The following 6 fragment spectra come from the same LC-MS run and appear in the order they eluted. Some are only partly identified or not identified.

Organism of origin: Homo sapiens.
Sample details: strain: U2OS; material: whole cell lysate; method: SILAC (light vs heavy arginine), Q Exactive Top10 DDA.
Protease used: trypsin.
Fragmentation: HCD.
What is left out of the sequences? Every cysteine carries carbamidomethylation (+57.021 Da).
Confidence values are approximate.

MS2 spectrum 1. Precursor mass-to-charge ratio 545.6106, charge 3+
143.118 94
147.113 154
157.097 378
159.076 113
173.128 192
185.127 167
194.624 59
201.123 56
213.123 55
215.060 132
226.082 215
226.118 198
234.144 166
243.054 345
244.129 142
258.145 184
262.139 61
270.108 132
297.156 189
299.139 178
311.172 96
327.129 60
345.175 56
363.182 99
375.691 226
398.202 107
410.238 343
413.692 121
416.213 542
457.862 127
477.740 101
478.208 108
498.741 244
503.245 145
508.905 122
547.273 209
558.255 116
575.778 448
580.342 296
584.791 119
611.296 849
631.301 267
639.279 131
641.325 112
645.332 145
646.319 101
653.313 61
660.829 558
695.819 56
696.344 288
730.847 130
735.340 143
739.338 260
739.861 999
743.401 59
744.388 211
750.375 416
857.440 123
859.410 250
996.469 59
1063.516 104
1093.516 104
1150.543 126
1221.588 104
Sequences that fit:
* GVSAVAGPHDIGASPGDK, near certain
Cleavages seen: 14 of 17; Stretches of unproven order: G1-V2, G12-A13, P15-G16
Peak identities: {"y16(2+)": 739.86, "y13(2+)": 611.30, "y14(2+)": 660.83, "y4": 416.21, "y12(2+)": 575.78, "b2": 157.10, "y15(2+)": 696.34, "y7": 631.30, "y9": 859.41, "y10(2+)": 498.74, "y8": 744.39, "y11(2+)": 547.27, "b3-H2O": 226.12, "b4-H2O": 297.16, "VSA internal": 258.15, "y1": 147.11, "y5": 503.25, "b3": 244.13, "PGD internal": 270.11, "y16-H2O(2+)": 730.85, "y12": 1150.54, "SA internal": 159.08, "y4-H2O": 398.20, "y11": 1093.52, "y13": 1221.59, "y2": 262.14, "y10": 996.47}

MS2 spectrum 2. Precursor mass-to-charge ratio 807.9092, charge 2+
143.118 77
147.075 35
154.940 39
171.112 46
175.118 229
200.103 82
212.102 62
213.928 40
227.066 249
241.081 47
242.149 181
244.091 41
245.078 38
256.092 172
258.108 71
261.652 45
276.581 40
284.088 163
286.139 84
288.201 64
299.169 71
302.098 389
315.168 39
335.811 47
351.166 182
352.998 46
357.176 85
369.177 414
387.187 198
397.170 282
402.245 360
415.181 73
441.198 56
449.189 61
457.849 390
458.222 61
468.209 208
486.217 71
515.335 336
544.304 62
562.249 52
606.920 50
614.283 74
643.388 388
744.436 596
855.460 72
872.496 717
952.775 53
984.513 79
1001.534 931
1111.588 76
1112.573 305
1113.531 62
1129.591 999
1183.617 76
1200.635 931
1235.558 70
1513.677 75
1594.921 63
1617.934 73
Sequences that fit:
* EDGLAQQ[Deamidated]QTQLNLR, near certain
Cleavages seen: 12 of 13; Stretches of unproven order: E1-D2
Peak identities: {"y9": 1129.59, "y8": 1001.53, "y10": 1200.64, "y7": 872.50, "y6": 744.44, "b3": 302.10, "y5": 643.39, "y3": 402.25, "y4": 515.34, "y9-NH3": 1112.57, "b4-H2O": 397.17, "b2-H2O": 227.07, "y1": 175.12, "b5-H2O": 468.21, "a4": 387.19, "QL internal": 242.15, "b3-H2O": 284.09, "DGLA internal": 357.18, "DGL internal": 286.14, "AQ internal": 200.10, "y8-NH3": 984.51, "GL-CO internal": 143.12, "y9-H2O": 1111.59, "y10-NH3": 1183.62, "b6": 614.28, "b4": 415.18, "y7-NH3": 855.46, "QQ[Deamidated] internal": 258.11, "b5": 486.22, "y2": 288.20, "a5": 458.22, "GL internal": 171.11, "b2": 245.08}

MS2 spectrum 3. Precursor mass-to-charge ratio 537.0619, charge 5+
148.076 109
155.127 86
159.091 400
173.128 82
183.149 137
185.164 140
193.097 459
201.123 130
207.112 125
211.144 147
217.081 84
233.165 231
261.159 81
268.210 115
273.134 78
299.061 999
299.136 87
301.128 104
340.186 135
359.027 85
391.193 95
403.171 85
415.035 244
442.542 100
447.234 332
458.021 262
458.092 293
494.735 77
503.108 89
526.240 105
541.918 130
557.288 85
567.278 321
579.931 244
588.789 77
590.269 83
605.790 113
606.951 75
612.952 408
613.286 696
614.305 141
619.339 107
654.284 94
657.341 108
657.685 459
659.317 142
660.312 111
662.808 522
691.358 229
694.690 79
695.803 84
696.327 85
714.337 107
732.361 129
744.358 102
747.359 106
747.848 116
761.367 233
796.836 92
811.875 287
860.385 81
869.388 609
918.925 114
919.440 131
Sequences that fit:
* PLEGTSFIVDQAN[Deamidated]RPHCVPDYHK, toss-up
* PLEGTSFIVDQ[Deamidated]ANRPHCVPDYHK, toss-up
Peak identities for the leading candidate: {"y15(3+)+i": 613.29, "y14(2+)": 869.39, "y15(3+)": 612.95, "y3": 447.23, "b6-H2O": 567.28, "y13(2+)": 811.88, "y14(3+)": 579.93, "b2": 211.14, "y5": 659.32, "a2": 183.15, "b3": 340.19, "b7": 732.36, "y12(2+)": 747.85, "y15(2+)": 918.93, "y14-H2O(2+)": 860.39}

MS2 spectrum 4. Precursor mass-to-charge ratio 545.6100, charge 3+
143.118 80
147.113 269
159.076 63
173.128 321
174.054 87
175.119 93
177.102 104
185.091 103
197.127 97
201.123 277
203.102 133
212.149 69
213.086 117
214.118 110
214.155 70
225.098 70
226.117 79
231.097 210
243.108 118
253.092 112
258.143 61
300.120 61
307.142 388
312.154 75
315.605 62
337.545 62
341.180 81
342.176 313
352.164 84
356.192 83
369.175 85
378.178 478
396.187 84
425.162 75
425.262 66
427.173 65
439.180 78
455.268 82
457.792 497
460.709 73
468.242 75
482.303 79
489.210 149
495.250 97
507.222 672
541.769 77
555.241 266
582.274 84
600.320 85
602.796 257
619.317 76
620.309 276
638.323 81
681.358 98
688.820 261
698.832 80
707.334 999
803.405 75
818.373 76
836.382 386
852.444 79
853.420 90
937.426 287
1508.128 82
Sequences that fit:
* VNQIGSVTESLQ[Deamidated]ACK, toss-up
* VNQIGSVTESIQ[Deamidated]ACK, toss-up
Peak identities for the leading candidate: {"y6": 707.33, "y4": 507.22, "y3": 378.18, "y2": 307.14, "y7": 836.38, "VT-CO internal": 173.13, "b3": 342.18, "y8": 937.43, "VT internal": 201.12, "y5": 620.31, "y1": 147.11, "TE internal": 231.10, "y4-H2O": 489.21, "TE-CO internal": 203.10, "NQ internal": 243.11, "TE-H2O internal": 213.09, "b2": 214.12, "b7-NH3": 681.36, "b5-NH3": 495.25, "y11-NH3(2+)": 582.27, "NQI internal": 356.19, "b4": 455.27, "y12-H2O(2+)": 638.32, "y7-H2O": 818.37, "y8-NH3(2+)": 460.71, "IGS internal": 258.14}

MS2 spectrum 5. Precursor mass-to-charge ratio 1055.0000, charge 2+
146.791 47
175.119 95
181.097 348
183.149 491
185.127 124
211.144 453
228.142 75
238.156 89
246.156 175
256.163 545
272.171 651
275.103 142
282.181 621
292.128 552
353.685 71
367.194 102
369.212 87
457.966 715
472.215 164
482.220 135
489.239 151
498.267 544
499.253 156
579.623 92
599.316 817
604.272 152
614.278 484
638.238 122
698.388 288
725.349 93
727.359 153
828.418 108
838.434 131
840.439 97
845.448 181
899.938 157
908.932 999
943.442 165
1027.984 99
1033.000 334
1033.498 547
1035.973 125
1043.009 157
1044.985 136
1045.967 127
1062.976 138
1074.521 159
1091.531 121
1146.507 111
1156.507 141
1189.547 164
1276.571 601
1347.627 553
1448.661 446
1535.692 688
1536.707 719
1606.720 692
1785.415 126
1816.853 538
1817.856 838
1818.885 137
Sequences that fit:
* YQPLASTASDNDFVTPEPR picked at isotope +1, very likely
Cleavages seen: 14 of 18; Stretches of unproven order: Y1-Q2, P3-L4, N11-D12, P16-E17
Peak identities: {"y17(2+)": 908.93, "y17+i": 1817.86, "y5": 599.32, "y14+i": 1536.71, "y15": 1606.72, "y14": 1535.69, "y2": 272.17, "PLA internal": 282.18, "y11": 1276.57, "y12": 1347.63, "b2": 292.13, "y4": 498.27, "y17": 1816.85, "PL-CO internal": 183.15, "PL internal": 211.14, "y13": 1448.66, "y6": 698.39, "y7": 845.45, "y8-NH3": 943.44, "y10": 1189.55, "y9": 1074.52, "y17-H2O(2+)": 899.94, "b2-NH3": 275.10, "precursor-NH3(2+)": 1045.97, "LA internal": 185.13, "y7-NH3": 828.42, "y1": 175.12, "PLAS internal": 369.21}

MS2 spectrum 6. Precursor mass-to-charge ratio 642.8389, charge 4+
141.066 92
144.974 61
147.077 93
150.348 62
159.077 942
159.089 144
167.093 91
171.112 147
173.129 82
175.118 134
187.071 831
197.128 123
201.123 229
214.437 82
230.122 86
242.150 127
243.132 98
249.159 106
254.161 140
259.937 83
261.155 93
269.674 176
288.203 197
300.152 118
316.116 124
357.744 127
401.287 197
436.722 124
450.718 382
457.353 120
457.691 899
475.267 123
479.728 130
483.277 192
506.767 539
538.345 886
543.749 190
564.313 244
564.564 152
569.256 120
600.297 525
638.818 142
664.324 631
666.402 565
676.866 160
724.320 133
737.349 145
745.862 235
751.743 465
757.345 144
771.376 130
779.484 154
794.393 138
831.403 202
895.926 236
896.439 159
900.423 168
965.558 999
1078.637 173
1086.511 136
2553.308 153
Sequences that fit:
* DAEPRPPHGELQYLGQ[Deamidated]IQHILR, near certain
Cleavages seen: 14 of 21; Stretches of unproven order: D1-A2, P4-H8, G9-E10, G15-Q16
Peak identities: {"y8": 965.56, "a2": 159.08, "y4": 538.35, "b2": 187.07, "b12(2+)": 664.32, "y5": 666.40, "b11(2+)": 600.30, "y19(3+)": 751.74, "b8(2+)": 450.72, "b13(2+)": 745.86, "y2": 288.20, "y3": 401.29, "y8(2+)": 483.28, "b10(2+)": 543.75, "y4(2+)": 269.67, "y9": 1078.64, "b8": 900.42, "y11-NH3(2+)": 676.87, "y6": 779.48, "LG internal": 171.11, "b13-NH3(2+)": 737.35, "PR internal": 254.16, "b10": 1086.51, "y1": 175.12, "LQ internal": 242.15, "b3": 316.12, "GEL internal": 300.15, "EL internal": 243.13}